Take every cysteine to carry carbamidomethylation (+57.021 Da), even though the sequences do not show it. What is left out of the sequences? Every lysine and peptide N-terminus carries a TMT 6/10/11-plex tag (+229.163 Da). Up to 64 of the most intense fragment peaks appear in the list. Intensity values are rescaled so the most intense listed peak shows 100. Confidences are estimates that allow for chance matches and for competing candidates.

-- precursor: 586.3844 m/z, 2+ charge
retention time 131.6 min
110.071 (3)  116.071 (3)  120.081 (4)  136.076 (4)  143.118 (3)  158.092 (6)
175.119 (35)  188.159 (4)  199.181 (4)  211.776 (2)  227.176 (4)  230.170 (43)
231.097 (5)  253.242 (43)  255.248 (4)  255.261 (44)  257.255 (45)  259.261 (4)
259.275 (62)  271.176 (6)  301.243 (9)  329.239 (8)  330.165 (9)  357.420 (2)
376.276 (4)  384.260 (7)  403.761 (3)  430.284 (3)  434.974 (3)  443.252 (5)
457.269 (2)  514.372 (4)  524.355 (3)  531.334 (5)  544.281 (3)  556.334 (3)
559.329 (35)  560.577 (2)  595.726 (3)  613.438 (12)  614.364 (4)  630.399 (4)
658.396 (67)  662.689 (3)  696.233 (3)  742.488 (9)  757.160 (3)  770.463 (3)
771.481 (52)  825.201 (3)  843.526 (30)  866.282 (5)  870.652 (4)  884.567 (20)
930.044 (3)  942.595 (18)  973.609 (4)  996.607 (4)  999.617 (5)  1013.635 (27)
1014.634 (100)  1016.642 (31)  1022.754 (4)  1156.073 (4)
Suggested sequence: VTEVILIR [confident]
Monoisotopic mass: 1170.7539 Da; Intensity explained: 42%; Precursor neutral mass: 1170.754 Da
Peak assignments: {"658.40": "b4", "771.48": "b5", "230.17": "cleaved tag", "175.12": "y1", "559.33": "b3", "843.53": "y7", "884.57": "b6", "613.44": "y5", "301.24": "a1", "742.49": "y6", "330.17": "internal-TEV", "329.24": "b1", "384.26": "y3-17", "158.09": "y1-17", "271.18": "y2-17", "443.25": "internal-TEVI", "531.33": "a3", "514.37": "y4", "630.40": "a4", "430.28": "b2"}

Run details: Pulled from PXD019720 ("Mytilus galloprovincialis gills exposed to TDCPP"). Derived from Mytilus galloprovincialis. Experimental condition: run type: fraction series; material: gills; mixed conditions: control, solvent control (acetone) and TDCPP 10 µg/L at 7 and 28 days; extract: high pH reversed-phase peptide fraction; fraction: fraction 6. Protease: trypsin. Measurements were performed with LTQ Orbitrap Elite as the instrument.